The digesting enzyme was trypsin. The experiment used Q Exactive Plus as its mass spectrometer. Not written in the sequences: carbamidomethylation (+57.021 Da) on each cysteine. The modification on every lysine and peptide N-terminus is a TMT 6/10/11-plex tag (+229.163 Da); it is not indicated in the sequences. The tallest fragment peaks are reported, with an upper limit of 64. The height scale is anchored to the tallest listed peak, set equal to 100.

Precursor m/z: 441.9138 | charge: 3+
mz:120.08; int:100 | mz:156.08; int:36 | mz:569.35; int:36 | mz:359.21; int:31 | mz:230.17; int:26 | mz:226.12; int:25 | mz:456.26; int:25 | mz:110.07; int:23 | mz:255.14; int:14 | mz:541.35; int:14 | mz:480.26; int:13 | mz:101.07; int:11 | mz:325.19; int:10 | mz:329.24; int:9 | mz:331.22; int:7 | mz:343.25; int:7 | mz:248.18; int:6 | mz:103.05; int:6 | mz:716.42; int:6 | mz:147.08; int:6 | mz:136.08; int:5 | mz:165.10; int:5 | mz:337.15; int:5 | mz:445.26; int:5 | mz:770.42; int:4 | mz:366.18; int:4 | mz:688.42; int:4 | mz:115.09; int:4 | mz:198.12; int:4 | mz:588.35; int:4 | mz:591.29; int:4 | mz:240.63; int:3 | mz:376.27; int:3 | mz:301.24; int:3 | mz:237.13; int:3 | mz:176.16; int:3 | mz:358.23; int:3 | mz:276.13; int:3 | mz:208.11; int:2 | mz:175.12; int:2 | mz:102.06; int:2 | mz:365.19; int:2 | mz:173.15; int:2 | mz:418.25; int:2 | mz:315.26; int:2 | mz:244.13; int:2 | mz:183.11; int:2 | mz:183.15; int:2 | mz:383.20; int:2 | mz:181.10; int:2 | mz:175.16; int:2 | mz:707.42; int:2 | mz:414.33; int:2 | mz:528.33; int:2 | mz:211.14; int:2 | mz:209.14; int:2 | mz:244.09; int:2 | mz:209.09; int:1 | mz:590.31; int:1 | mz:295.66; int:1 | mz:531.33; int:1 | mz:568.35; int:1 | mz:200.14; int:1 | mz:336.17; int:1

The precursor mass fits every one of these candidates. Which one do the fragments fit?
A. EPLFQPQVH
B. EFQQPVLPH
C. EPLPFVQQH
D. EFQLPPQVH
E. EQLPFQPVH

Pick A, EPLFQPQVH. Number of matched b and y ions: 9 for A, 2 for B, 4 for C, 6 for D and 5 for E.

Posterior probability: 99%
Explained peaks: 101.07 [imm. Q] | 102.06 [imm. E] | 110.07 [imm. H] | 120.08 [imm. F] | 156.08 [y1] | 183.15 [int. PL-CO] | 198.12 [int. QP-CO] | 211.14 [int. PL] | 226.12 [int. QP] | 230.17 [tag ion] | 237.13 [y2-H2O] | 240.63 [y4^2] | 255.14 [y2] | 276.13 [int. FQ] | 325.19 [int. PQV] | 331.22 [a1] | 359.21 [b1] | 365.19 [y3-H2O] | 366.18 [y3-NH3] | 383.20 [y3] | 456.26 [b2] | 480.26 [y4] | 541.35 [a3] | 569.35 [b3] | 591.29 [y5-NH3] | 688.42 [a4] | 716.42 [b4]